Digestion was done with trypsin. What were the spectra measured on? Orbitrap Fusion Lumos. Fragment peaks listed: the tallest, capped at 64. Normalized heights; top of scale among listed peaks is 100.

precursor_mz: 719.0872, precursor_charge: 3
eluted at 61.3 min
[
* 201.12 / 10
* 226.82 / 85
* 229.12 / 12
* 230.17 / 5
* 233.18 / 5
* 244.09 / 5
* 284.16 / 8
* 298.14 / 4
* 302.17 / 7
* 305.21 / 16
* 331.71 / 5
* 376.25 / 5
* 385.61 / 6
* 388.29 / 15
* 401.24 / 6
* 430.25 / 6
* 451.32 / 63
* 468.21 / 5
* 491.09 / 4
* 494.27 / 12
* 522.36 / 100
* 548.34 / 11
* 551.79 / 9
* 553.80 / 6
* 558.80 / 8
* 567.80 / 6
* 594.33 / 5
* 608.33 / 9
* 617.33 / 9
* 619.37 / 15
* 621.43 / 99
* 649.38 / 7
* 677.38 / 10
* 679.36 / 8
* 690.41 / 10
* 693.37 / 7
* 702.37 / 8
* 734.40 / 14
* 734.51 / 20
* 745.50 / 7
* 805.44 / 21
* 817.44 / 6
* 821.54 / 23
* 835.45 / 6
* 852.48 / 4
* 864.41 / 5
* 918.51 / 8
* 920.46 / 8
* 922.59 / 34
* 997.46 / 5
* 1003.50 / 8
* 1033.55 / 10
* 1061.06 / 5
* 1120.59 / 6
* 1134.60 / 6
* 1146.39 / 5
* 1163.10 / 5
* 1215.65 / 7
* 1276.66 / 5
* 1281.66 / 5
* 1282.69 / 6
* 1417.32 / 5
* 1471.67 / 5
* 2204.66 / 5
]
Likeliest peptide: LDAGEK(tmtpro)DTVTSIVAK(tmtpro) (0.99)
Formula: C82[13C]14H165N19[15N]4O31
Theoretical neutral mass: 2154.2393 Da
Source protein: Porin (Bd0459, Q6MQK7)
Species: Bdellovibrio bacteriovorus
Precursor neutral mass: 2154.240 Da
Order taken from the database: L1-D2, A3-K6
Annotated peaks: a2 = 201.12, b2 = 229.12, internal DAG = 244.09, internal TVT-H2O = 284.16, internal TVT = 302.17, intact tag = 305.21, internal VTSI = 401.24, y1 = 451.32, b5-H2O = 468.21, y2 = 522.36, internal K(tmtpro)D = 548.34, b8-H2O++ = 558.80, b8++ = 567.80, b9-H2O++ = 608.33, b9++ = 617.33, y9++ = 619.37, y3 = 621.43, internal K(tmtpro)DT = 649.38, internal EK(tmtpro)D = 677.38, internal AGEK(tmtpro) = 690.41, b11-H2O++ = 702.37, internal GEK(tmtpro)D = 734.40, y4 = 734.51, y5 = 821.54, y6 = 922.59, b7 = 1033.55, b8 = 1134.60, b9-H2O = 1215.65